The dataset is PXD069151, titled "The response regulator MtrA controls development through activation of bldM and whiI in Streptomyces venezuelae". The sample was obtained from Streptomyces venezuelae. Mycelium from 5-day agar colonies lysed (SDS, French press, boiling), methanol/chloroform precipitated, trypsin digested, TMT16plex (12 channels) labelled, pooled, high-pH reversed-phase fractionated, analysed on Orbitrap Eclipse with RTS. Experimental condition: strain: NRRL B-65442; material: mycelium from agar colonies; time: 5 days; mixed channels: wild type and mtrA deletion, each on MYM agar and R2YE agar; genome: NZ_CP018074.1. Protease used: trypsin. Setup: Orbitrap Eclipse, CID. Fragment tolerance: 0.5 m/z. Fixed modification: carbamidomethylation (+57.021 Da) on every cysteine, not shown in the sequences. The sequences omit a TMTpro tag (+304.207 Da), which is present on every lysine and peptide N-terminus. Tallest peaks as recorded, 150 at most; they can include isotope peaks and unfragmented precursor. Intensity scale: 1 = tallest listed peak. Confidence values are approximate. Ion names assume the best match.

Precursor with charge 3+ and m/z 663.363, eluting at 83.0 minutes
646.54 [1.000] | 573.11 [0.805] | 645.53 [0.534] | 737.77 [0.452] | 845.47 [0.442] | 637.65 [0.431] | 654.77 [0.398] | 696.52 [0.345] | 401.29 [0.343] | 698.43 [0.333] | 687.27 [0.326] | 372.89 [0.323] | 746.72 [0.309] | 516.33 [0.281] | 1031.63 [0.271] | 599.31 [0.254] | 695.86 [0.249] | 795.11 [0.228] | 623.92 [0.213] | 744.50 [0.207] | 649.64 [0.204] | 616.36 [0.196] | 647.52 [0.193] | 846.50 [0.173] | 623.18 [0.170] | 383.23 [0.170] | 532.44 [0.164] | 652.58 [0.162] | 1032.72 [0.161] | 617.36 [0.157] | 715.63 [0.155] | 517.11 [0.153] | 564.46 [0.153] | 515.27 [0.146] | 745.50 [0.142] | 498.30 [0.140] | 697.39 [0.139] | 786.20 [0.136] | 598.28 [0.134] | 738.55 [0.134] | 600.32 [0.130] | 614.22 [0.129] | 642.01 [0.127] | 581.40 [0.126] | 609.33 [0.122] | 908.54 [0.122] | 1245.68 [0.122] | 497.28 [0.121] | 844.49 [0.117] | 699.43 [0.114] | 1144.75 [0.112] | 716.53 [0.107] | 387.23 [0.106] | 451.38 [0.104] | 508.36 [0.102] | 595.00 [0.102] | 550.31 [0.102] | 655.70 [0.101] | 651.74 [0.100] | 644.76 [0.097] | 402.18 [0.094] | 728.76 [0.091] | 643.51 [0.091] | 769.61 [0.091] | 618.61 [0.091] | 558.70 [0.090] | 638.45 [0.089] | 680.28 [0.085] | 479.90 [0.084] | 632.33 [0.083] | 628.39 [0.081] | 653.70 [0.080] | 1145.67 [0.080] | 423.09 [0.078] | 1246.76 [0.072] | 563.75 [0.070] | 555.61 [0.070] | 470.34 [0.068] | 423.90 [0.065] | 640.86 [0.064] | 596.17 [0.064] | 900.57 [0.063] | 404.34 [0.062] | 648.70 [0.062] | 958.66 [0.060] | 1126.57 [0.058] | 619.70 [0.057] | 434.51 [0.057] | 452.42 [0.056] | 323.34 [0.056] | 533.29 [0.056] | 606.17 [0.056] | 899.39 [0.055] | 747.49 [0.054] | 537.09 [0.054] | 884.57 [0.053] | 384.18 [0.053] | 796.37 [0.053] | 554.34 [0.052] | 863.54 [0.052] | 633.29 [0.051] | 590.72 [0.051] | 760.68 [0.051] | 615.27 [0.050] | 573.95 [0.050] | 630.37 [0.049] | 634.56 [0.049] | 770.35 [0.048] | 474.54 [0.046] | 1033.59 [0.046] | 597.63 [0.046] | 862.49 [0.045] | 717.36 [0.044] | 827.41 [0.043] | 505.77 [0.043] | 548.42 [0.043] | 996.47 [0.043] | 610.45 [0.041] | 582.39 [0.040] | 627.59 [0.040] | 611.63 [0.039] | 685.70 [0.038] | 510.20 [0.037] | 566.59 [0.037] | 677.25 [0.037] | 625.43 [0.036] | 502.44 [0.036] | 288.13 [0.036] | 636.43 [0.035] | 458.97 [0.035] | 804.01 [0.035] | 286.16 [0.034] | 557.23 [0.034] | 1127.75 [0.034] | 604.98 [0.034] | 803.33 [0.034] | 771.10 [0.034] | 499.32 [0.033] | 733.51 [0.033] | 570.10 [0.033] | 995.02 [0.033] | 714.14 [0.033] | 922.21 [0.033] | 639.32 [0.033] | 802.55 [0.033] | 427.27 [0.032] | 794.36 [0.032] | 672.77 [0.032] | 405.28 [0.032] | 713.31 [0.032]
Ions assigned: -
Assignment: not identified
Measured neutral mass: 1987.067 Da